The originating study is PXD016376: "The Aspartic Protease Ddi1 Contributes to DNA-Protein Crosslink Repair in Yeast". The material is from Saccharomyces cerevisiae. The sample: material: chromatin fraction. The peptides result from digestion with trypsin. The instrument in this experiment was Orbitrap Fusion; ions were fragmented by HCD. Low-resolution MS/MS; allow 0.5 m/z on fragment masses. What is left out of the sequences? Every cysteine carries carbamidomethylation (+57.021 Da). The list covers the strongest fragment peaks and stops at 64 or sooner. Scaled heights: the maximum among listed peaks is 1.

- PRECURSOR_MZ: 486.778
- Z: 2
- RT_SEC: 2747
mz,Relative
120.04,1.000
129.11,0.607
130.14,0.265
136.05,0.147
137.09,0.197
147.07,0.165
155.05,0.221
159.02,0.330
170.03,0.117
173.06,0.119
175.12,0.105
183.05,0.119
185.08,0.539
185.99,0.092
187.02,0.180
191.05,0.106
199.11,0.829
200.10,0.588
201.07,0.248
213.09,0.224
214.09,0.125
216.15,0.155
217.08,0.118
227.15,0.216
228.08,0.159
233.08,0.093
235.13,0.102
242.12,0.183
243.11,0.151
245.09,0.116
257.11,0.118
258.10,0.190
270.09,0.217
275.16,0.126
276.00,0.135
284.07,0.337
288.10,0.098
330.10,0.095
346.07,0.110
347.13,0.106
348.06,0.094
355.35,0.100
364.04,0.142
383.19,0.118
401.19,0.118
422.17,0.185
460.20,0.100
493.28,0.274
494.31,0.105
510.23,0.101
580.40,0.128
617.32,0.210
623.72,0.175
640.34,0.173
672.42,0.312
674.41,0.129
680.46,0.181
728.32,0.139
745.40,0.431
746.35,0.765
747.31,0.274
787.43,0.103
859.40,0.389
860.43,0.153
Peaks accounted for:
  120.04 immonium F
  137.09 y(1)-H2O
  155.05 y(1)
  199.11 a(2)
  227.15 b(2)
  270.09 y(2)
  383.19 y(3)
  617.32 y(5)
  728.32 y(6)-H2O
  746.35 y(6)
  747.31 y(6) iso1
  859.40 y(7)
  860.43 y(7) iso1
Putative peptide: ILESFIDK(+8.01)
How sure: very high, 99%
PTMs: a heavy SILAC label on K8
Chemical formula: C39[13C]6H73N7[15N]2O14
Explained intensity: 34%
Precursor neutral mass: 971.541 Da
Residues the ladder does not order: S4-F5